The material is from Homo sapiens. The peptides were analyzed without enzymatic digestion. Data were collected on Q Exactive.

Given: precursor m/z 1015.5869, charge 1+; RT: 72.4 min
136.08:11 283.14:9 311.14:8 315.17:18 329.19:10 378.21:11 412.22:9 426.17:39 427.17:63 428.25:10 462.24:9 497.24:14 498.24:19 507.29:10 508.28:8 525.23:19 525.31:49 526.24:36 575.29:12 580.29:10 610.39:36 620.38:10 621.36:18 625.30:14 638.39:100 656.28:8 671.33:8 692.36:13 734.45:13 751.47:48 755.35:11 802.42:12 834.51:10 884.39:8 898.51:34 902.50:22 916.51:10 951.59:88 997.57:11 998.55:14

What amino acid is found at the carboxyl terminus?
It is valine (V).

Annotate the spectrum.
378.21,y3+ +LM[Oxidation]V
692.36,y6+ +SNI
902.50,y8+ +PI
525.31,b5+
638.39,b6+ +I
751.47,b7+ +L
898.51,b8+ +M[Oxidation]
507.29,b5-H2O+
508.28,b5-NH3+
620.38,b6-H2O+
621.36,b6-NH3+
734.45,b7-NH3+
834.51,b8-CH4SO+
610.39,a6+
951.59,parent-CH4SO+
997.57,parent-H2O+
998.55,parent-NH3+
412.22,int. PISN
428.25,int. ISNI

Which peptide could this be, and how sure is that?
IPISNILM[Oxidation]V
Match probability: 99%
Alternatives: -